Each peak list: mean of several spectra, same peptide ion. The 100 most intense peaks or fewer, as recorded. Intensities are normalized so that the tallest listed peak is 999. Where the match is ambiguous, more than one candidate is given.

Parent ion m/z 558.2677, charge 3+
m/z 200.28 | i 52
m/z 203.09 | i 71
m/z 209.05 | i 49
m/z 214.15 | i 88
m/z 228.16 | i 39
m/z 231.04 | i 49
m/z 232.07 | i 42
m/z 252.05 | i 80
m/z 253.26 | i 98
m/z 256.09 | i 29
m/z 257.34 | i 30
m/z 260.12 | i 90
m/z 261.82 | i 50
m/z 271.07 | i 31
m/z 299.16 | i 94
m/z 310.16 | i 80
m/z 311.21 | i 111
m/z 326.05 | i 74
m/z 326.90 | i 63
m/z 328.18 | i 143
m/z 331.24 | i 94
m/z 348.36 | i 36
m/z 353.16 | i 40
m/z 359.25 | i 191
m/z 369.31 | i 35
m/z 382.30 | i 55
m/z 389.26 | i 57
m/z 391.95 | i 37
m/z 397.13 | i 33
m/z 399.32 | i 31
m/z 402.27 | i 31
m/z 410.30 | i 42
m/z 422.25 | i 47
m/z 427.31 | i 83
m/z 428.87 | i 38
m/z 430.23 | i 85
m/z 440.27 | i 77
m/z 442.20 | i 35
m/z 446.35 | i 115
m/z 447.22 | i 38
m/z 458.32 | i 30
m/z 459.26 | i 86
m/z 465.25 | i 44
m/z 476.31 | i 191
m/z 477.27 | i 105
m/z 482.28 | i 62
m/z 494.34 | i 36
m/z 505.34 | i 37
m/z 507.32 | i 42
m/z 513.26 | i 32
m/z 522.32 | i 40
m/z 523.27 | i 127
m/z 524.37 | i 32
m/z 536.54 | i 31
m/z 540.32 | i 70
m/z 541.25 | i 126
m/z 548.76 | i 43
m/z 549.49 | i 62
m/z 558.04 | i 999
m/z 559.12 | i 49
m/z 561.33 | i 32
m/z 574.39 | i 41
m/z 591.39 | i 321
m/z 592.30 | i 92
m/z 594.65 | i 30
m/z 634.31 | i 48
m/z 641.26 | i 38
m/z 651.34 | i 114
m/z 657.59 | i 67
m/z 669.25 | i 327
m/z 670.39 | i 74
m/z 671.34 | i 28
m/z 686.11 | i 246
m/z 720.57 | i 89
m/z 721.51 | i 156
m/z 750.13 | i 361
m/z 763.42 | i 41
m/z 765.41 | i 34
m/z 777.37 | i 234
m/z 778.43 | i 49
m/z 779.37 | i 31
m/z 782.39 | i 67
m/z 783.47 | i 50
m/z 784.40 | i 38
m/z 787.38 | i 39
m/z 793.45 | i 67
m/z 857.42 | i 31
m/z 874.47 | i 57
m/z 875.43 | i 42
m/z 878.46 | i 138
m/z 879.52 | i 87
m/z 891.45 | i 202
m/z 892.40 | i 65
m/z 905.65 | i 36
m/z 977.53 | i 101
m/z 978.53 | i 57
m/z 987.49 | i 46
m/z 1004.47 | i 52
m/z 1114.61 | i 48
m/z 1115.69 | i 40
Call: HNTSTQLNGEN(+0.98)STLR, 0.99
Mods: deamidation on N11; Molecular formula: C66H109N23O28; Intensity explained: 37%; Cleavages seen: 10 of 14; Protein: Iron-sulfur cluster assembly protein SufD (sufD, P77689)
Assigned peaks: {"750.13": "b_14 2+", "669.25": "b_6", "591.39": "y_5", "777.37": "y_7", "891.45": "y_8", "476.31": "y_4", "878.46": "b_8-H2O", "523.27": "b_5-H2O", "541.25": "b_5", "446.35": "y_8 2+", "651.34": "b_6-H2O", "592.30": "y_5 isotope", "879.52": "b_8-H2O isotope", "459.26": "y_4-NH3", "252.05": "b_2", "670.39": "b_6 isotope", "782.39": "b_7", "892.40": "y_8 isotope", "389.26": "y_3", "1004.47": "y_9", "778.43": "y_7 isotope", "422.25": "b_4-H2O", "353.16": "b_3", "391.95": "b_7 2+", "524.37": "b_5-H2O isotope", "458.32": "y_4-H2O"}

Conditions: Sample organism: Escherichia coli. Fragmentation by HCD. Expect fragment mass errors of up to 0.5 m/z.